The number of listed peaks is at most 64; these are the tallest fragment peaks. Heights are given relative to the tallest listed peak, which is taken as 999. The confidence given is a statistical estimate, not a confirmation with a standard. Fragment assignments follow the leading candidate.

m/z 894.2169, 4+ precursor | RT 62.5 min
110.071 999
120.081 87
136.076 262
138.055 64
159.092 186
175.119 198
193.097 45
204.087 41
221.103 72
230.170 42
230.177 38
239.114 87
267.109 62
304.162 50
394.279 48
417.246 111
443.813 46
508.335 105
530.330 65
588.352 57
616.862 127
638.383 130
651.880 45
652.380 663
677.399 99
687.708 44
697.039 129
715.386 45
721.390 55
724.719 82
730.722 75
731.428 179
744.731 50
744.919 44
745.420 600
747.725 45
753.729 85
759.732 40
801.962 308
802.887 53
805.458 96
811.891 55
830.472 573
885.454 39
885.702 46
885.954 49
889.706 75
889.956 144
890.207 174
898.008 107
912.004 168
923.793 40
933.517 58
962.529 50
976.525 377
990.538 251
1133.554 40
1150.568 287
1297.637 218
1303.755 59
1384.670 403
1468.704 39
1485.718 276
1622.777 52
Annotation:
ion	m/z
imm(H)	110.071
b8++	652.380
b9++	745.420
b11++	830.472
y11	1384.670
b13++	976.525
b10++	801.962
y9	1150.568
y12	1485.718
imm(Y)	136.076
y8	990.538
y10	1297.637
y1	175.119
imm(W)	159.092
precursor-NH3++++ M+1	890.207
b12++	912.004
precursor-NH3++++	889.956
b14+++	697.039
b7++	616.862
y3	417.246
b5++	508.335
y5	677.399
y6	805.458
imm(F)	120.081
int HT	239.114
precursor-H2O++++	889.706
b15+++	730.722
int HT-H2O	221.103
y4	530.330
int EH	267.109
b8	1303.755
y7	933.517
b6++	588.352
y13++	811.891
y13-H2O++	802.887
y13	1622.777
y2	304.162
b3++	394.279
b4++	443.813
whole tag	230.170
b20+++	923.793
b16+++	759.732
y9-NH3	1133.554
y12-NH3	1468.704
Hits:
* (+229.16)-SLK(+229.16)VEC(+57.02)GAWIGYEHTSFC(+57.02)GQQFILER - confident
Molecular formula: C155[13C]8H247N39[15N]2O45S2; Precursor error: +12.2 ppm; Source protein: Beta-crystallin A1 (Cryba1, P02525); Protein positions: 48-73; Protein's organism: Mus musculus

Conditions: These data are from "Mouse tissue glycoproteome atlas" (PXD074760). The sample comes from Mus musculus. RIPA lysis, acetone precipitation, reduction/alkylation, trypsin digestion, TMT11plex labelling per tissue (5 male, 5 female, pooled reference), ZIC-HILIC glycopeptide enrichment; nanoLC on Aurora column, Orbitrap Exploris 240, positive DDA, stepped HCD for glycopeptides. Recorded for this sample: strain: C57BL/6N; material: small intestine; extract: glycopeptide enriched (ZIC-HILIC); sex: 5 male and 5 female mice plus pooled reference in one TMT set. Peptides were produced with trypsin as the protease. How were the spectra acquired? On Orbitrap Exploris 240, using HCD.